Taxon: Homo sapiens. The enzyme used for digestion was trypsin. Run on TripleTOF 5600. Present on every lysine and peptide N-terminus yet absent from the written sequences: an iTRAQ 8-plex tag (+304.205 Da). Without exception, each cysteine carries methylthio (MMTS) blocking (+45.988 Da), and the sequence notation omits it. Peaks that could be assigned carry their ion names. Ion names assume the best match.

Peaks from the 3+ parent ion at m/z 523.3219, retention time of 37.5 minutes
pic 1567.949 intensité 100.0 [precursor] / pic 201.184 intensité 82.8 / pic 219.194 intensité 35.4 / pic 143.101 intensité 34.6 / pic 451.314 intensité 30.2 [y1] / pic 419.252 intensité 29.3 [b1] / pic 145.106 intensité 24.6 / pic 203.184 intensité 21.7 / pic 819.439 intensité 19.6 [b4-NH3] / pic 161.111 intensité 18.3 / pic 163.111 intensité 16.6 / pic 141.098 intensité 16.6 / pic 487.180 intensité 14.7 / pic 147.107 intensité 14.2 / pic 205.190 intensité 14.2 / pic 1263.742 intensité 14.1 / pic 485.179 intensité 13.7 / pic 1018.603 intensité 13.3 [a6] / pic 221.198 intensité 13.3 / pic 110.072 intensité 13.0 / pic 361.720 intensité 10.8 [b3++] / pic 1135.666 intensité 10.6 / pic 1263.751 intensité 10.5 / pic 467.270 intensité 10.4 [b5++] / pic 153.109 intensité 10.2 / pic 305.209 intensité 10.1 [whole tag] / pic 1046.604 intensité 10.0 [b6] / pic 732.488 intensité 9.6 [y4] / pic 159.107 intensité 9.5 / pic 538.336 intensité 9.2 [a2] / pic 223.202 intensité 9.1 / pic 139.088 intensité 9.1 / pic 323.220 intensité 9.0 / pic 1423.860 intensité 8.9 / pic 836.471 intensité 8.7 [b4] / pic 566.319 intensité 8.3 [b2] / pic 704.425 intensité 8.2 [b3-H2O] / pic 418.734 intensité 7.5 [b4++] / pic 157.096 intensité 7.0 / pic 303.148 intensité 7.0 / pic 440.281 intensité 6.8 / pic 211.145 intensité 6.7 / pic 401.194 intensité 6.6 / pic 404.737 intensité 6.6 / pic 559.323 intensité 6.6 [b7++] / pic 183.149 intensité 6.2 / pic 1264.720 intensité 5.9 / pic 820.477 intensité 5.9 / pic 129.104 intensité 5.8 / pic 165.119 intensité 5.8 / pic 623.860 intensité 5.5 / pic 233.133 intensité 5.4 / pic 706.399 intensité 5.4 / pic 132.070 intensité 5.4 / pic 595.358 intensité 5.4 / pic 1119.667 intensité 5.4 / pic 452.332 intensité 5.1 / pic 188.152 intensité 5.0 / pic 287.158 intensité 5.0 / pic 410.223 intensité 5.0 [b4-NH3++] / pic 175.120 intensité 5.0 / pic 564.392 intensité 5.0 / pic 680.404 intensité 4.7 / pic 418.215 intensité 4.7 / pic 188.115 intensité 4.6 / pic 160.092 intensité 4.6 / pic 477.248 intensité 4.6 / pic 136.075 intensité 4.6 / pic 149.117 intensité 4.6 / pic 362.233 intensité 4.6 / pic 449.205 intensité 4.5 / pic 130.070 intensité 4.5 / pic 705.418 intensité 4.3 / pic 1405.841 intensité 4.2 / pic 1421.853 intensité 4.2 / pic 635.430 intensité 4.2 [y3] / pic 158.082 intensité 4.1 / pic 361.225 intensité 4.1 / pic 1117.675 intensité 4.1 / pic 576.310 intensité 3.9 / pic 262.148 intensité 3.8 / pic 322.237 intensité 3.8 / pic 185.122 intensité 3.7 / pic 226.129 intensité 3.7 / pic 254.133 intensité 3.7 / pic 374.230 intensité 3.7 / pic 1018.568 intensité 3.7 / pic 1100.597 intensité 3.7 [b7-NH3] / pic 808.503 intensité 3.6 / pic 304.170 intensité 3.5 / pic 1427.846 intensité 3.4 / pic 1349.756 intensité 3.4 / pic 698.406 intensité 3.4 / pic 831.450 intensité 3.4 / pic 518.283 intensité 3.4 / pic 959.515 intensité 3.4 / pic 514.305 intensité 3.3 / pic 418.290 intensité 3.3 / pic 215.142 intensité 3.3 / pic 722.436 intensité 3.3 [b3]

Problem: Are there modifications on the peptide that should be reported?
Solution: Nope.

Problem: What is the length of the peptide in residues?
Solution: Peptide length = 8 residues.

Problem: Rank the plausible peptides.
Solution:
* NFRNPLAK 0.99

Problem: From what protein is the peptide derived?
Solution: Alpha-enolase (ENO1, P06733), residues 427 to 434.

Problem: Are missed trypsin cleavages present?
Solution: n = 1; after R3.